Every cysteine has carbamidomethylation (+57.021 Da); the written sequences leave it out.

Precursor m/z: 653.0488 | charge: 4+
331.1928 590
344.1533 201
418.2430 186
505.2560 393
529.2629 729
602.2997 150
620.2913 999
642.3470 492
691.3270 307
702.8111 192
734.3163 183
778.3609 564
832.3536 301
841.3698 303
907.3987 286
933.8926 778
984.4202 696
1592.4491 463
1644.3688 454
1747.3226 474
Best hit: GKEDVITGEEEEKEEESADSSPSK [highly likely]
Elemental formula: C105H169N27O50 | Monoisotopic mass: 2608.1512 Da | Precursor mass error: +5.7 ppm | Explained intensity: 66% | Backbone bonds with an ion: 8 of 23 | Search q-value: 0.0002 | Neutral mass: 2608.166 Da
Fragment ions: 505.2560 [y5], 529.2629 [b5], 620.2913 [y6], 642.3470 [b6], 691.3270 [y7], 702.8111 [y13-18^2], 778.3609 [y8], 832.3536 [y15-17^2], 907.3987 [y9], 933.8926 [y17^2], 984.4202 [y18^2]

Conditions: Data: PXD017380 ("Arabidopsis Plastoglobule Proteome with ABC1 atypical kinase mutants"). The sample comes from Arabidopsis thaliana. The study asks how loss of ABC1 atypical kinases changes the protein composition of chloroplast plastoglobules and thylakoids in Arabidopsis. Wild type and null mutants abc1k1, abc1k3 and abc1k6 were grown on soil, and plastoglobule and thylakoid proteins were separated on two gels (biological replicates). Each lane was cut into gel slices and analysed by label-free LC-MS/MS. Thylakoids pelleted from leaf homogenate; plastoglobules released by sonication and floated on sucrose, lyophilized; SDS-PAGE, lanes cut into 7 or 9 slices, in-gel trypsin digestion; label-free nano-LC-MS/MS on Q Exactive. Sample details: strain: Col-0; time: 2.5 weeks growth; medium: soil, 16 hour photoperiod. enzyme=trypsin. The experiment used Q Exactive as its mass spectrometer.